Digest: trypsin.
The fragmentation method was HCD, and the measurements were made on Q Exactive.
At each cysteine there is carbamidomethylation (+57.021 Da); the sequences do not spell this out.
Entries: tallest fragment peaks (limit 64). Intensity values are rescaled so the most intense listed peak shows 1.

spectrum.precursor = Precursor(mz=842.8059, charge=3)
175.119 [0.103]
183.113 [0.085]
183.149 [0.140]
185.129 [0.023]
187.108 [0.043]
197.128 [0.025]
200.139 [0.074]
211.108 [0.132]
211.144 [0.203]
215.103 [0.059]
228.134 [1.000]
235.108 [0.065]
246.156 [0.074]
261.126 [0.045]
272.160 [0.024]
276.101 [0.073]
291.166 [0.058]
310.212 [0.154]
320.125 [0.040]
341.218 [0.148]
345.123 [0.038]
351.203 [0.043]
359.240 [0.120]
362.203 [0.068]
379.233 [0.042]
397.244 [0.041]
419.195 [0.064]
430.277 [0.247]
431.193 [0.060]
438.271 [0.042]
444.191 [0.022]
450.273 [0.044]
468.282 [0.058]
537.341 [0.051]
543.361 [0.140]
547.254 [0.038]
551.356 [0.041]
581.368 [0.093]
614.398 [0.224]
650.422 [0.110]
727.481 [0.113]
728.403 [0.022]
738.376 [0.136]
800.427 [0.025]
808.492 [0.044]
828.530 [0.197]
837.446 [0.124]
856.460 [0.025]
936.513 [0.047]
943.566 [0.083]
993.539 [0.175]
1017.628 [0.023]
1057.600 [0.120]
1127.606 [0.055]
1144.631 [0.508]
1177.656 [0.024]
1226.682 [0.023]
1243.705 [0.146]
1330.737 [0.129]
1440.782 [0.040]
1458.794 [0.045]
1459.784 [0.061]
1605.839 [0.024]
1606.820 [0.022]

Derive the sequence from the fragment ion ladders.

A neutral mass of 2525.396 Da follows from the precursor at m/z 842.8059 with charge 3+.

y ladder (C-terminus first), start = water + proton (19.018):
y1 175.119: +156.101 = R
y2 246.156: +71.037 = A
y3 359.240: +113.084 = L/I
y4 430.277: +71.037 = A
y5 543.361: +113.084 = L/I
y6 614.398: +71.037 = A
y7 727.481: +113.083 = L/I
y8 828.530: +101.049 = T
y10 1057.600: +229.070 = perhaps D + N (order unknown)
y11 1144.631: +87.031 = S
y12 1243.705: +99.074 = V
y13 1330.737: +87.032 = S
y14 1458.794: +128.057 = Q
y15 1605.839: +147.045 = M(+15.99)
Whole peptide (MH+) minus the last y ion: 920.56 = a stretch that the mass alone does not identify

b ions in order from the N-terminus, measured from a proton (1.007):
b2 228.134: +227.127 = perhaps A + R, or L/I + N, or Q + V (order unknown)
b3 341.218: +113.084 = L/I
b4 438.271: +97.053 = P
b5 551.356: +113.085 = L/I
b6 650.422: +99.066 = V
b8 808.492: +158.070 = perhaps A + S, or G + T (order unknown)

From b 808.492, y 1605.839 and the neutral mass: 113.08 = L/I

Partial sequence: [227.127 Da]LPLV[158.070 Da]LM[+15.9949]QSVS[229.070 Da]TLALALAR. Leu and Ile weigh the same, so both are written L.

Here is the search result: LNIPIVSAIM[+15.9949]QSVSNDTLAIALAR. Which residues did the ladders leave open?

227.127 Da is LN, whose residues add up to 227.127.
158.070 Da is SA, whose residues add up to 158.069.
229.070 Da is ND, whose residues add up to 229.070.
Its calculated mass is 2525.389 Da, and the precursor gives 2525.396.

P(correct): 0.99
Fragment annotation: 175.119: y1, 246.156: y2, 359.240: y3, 430.277: y4, 543.361: y5, 614.398: y6, 727.481: y7, 828.530: y8, 1057.600: y10, 1144.631: y11, 1243.705: y12, 1330.737: y13, 1458.794: y14, 1605.839: y15, 228.134: b2, 341.218: b3, 438.271: b4, 551.356: b5, 650.422: b6, 808.492: b8, 1127.606: y11-NH3, 1226.682: y12-NH3, 1440.782: y14-H2O, 211.108: b2-NH3, 200.139: a2, 183.149: int. IP-CO, 185.129: int. AI, 187.108: int. VS, 211.144: int. IP, 261.126: int. IM[+15.9949], 272.160: int. SAI, 276.101: int. M[+15.9949]Q, 310.212: int. PIV, 397.244: int. PIVS, 419.195: int. SAIM[+15.9949], 468.282: int. PIVSA, 581.368: int. PIVSAI